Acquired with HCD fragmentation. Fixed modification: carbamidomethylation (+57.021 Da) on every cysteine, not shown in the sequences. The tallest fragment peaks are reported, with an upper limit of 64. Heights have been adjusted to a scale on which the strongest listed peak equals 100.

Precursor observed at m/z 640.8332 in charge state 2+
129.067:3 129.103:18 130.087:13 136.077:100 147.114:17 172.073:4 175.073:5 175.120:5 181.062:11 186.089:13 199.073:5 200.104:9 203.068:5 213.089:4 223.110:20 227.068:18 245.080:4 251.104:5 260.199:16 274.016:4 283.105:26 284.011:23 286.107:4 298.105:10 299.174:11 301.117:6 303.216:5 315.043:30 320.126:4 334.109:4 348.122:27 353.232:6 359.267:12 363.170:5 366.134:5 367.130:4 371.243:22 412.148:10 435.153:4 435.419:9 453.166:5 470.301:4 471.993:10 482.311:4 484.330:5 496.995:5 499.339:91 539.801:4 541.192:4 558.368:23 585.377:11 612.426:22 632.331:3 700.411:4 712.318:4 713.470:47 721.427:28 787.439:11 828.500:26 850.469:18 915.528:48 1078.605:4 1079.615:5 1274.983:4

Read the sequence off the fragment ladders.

The uncharged mass of the precursor at m/z 640.8332 (2+) is 1279.652 Da.

Reading the y ions from the C-terminus, with water plus a proton (19.018) as the start:
y1 147.114: +128.096 = K
y2 303.216: +156.102 = R
y4 499.339: +196.123 = tentatively P + V, order unknown
y5 612.426: +113.087 = L/I
y6 713.470: +101.044 = T
y7 828.500: +115.030 = tentatively D
y8 915.528: +87.028 = S
y9 1078.605: +163.077 = Y
The gap from the last y ion to the whole peptide (MH+) is 202.05, which corresponds to tentatively D + S, order unknown

b series (read from the N-terminus; start 1.007, a proton):
b2 203.068: +202.061 = tentatively A + M, or D + S, order unknown
b3 366.134: +163.066 = Y
b4 453.166: +87.032 = S

Sequence with mass gaps: <202.061>YS<115.030>TL<196.123>RK. L stands for leucine or isoleucine, which have the same mass.

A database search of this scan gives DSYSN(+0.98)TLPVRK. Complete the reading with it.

- DS: calculated 202.059, observed 202.061
- N(+0.98): calculated 115.027, observed 115.030
- PV: calculated 196.121, observed 196.123
Whole peptide: calculated 1279.641 Da, measured 1279.652.

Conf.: 0.99
Labelled peaks: 136.077 [Imm-Y], 499.339 [y4], 915.528 [y8], 713.470 [y6], 348.122 [b3-H2O], 828.500 [y7], 612.426 [y5], 223.110 [int. SY-CO], 129.103 [y1-H2O], 147.114 [y1], 130.087 [y1-NH3], 353.232 [int. PVR], 453.166 [b4], 303.216 [y2], 1079.615 [y9 M+1], 203.068 [b2], 175.073 [a2], 251.104 [int. SY], 366.134 [b3], 1078.605 [y9], 482.311 [y4-NH3], 539.801 [y9++], 435.153 [b4-H2O]